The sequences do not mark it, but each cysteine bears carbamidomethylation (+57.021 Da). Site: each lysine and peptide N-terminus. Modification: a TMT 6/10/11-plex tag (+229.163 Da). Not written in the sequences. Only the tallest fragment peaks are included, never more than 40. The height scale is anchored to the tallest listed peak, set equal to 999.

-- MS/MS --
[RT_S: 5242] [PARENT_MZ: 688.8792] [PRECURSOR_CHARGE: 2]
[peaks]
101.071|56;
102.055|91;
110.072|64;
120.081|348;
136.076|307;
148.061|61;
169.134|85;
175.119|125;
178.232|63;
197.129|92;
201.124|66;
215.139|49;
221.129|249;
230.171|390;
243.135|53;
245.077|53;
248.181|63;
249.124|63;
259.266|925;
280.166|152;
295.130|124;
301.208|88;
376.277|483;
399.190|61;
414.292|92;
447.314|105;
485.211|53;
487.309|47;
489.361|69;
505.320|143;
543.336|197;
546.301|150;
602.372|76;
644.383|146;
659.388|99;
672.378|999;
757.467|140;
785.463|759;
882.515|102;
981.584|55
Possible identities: {"ALEELPVTFE": 0.99}
Formula: C61[13C]4H102N11[15N]O20
Cleavages seen: 9 of 9
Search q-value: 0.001
Source protein: Biotin biosynthesis cytochrome P450 (bioI, P53554)
Organism: Bacillus subtilis
Annotation: 102.055 (immonium E); 120.081 (immonium F); 148.061 (y1); 230.171 (cleaved tag); 295.130 (y2); 301.208 (b1); 414.292 (b2); 543.336 (b3); 644.383 (a4); 672.378 (b4); 757.467 (a5); 785.463 (b5); 882.515 (b6); 981.584 (b7)

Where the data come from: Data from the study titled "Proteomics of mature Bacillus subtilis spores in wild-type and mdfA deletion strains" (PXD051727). Sampled organism(s): Bacillus subtilis PY79. Conditions of this sample: strain: PY79; material: mature spores; extract: high pH reversed-phase peptide fraction; fraction: 1. The peptides come from proteins digested with trypsin. Spectra from Orbitrap Fusion.